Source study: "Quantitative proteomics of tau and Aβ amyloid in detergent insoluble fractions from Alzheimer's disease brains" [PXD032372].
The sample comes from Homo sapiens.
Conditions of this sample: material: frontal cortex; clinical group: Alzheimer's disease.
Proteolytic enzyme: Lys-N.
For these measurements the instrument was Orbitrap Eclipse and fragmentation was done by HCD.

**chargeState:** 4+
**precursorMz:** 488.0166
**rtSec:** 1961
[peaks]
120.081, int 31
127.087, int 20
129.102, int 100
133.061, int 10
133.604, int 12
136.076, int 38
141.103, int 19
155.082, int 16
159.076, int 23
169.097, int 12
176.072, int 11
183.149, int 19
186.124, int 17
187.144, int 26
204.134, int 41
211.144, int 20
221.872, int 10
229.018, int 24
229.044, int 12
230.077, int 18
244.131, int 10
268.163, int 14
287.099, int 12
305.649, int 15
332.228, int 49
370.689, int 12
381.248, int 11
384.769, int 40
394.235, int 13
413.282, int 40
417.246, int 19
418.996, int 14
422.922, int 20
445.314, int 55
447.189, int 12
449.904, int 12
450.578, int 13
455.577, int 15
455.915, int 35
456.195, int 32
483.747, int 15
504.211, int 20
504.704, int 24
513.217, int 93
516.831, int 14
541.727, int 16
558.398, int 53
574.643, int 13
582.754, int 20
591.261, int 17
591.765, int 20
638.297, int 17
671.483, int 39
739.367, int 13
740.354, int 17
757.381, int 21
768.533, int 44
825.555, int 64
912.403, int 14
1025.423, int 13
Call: KHNEETGDNVGPLIIKK(cam) (0.75)
Peak labels: 127.087 internal-GP-CO | 155.082 internal-GP | 159.076 internal-TG | 183.149 internal-PL-CO | 186.124 y1-H2O+ | 204.134 y1+ | 211.144 internal-PL | 230.077 internal-DN | 268.163 internal-GPL | 287.099 internal-GDN | 332.228 y2+ | 381.248 internal-GPLI | 384.769 y6++ | 413.282 y7++ | 445.314 y3+ | 447.189 b8-H2O++ | 456.195 b8++ | 504.211 b9-H2O++ | 504.704 b9-NH3++ | 513.217 b9++ | 558.398 y4+ | 582.754 b11-NH3++ | 591.261 b11++ | 591.765 b11++ isotope | 671.483 y5+ | 768.533 y6+ | 825.555 y7+ | 1025.423 b9+